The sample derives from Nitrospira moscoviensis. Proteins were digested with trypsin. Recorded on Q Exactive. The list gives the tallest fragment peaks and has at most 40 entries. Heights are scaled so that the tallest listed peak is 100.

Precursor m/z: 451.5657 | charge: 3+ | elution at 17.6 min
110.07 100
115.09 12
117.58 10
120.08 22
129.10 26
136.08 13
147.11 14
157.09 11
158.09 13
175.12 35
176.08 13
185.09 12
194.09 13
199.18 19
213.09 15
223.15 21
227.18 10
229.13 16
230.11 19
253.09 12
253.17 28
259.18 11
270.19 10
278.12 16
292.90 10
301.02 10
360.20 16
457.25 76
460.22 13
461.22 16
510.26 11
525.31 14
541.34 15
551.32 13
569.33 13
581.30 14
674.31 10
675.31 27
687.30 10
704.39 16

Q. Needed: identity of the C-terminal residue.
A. R = arginine.

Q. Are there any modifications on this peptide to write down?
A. No modification to report.

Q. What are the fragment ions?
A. [(457.25, "y4"), (175.12, "y1"), (253.17, "b2-NH3"), (360.20, "y3"), (229.13, "y4^2+"), (541.34, "a5"), (158.09, "y1-NH3"), (551.32, "b5-H2O"), (569.33, "b5"), (687.30, "y6"), (270.19, "b2")]

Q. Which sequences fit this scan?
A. IRPTTPDDPQGR
P(correct): 99%